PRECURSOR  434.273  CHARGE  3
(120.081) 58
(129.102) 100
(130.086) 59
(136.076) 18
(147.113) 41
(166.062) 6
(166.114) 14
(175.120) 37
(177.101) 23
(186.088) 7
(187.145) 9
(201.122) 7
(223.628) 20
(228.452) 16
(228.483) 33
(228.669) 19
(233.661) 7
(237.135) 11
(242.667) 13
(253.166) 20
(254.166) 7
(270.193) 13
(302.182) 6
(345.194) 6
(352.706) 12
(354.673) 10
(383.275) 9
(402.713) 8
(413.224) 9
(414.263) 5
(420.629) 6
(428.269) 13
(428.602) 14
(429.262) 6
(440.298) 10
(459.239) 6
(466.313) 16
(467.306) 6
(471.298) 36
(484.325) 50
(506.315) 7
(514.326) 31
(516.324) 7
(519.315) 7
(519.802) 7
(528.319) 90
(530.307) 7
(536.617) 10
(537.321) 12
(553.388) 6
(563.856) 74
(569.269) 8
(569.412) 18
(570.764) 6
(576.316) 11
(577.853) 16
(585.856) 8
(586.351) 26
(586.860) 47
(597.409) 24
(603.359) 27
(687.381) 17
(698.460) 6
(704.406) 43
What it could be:
#1 IRITLTSRNVK (confidence 99%)
Elemental formula: C56H105N19O16; Intensity explained: 53%; Bonds covered: 9 of 10; Protein match: Small ribosomal subunit protein uS10 (RPS20, P60866); Order taken from the database: I1-R2
Peaks accounted for:
(120.081) 58 = ?
(129.102) 100 = y1-H2O
(130.086) 59 = y1-NH3
(136.076) 18 = ?
(147.113) 41 = y1
(166.062) 6 = ?
(166.114) 14 = ?
(175.120) 37 = ?
(177.101) 23 = ?
(186.088) 7 = ?
(187.145) 9 = ?
(201.122) 7 = ?
(223.628) 20 = ?
(228.452) 16 = ?
(228.483) 33 = ?
(228.669) 19 = ?
(233.661) 7 = b4-H2O^2
(237.135) 11 = ?
(242.667) 13 = b4^2
(253.166) 20 = b2-NH3
(254.166) 7 = ?
(270.193) 13 = b2
(302.182) 6 = y5^2
(345.194) 6 = ?
(352.706) 12 = y6^2
(354.673) 10 = ?
(383.275) 9 = b3
(402.713) 8 = ?
(413.224) 9 = ?
(414.263) 5 = ?
(420.629) 6 = ?
(428.269) 13 = p-H2O^3
(428.602) 14 = p-NH3^3
(429.262) 6 = ?
(440.298) 10 = ?
(459.239) 6 = ?
(466.313) 16 = b4-H2O
(467.306) 6 = ?
(471.298) 36 = b8^2
(484.325) 50 = b4
(506.315) 7 = ?
(514.326) 31 = ?
(516.324) 7 = y4
(519.315) 7 = b9-H2O^2
(519.802) 7 = b9-NH3^2
(528.319) 90 = b9^2
(530.307) 7 = ?
(536.617) 10 = ?
(537.321) 12 = ?
(553.388) 6 = ?
(563.856) 74 = ?
(569.269) 8 = ?
(569.412) 18 = a5
(570.764) 6 = ?
(576.316) 11 = ?
(577.853) 16 = b10^2
(585.856) 8 = y10-NH3^2
(586.351) 26 = ?
(586.860) 47 = ?
(597.409) 24 = b5
(603.359) 27 = y5
(687.381) 17 = y6-NH3
(698.460) 6 = b6
(704.406) 43 = y6

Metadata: The sample material stems from Homo sapiens. Proteins were subjected to digestion with trypsin. Setup: Orbitrap Exploris 480, HCD.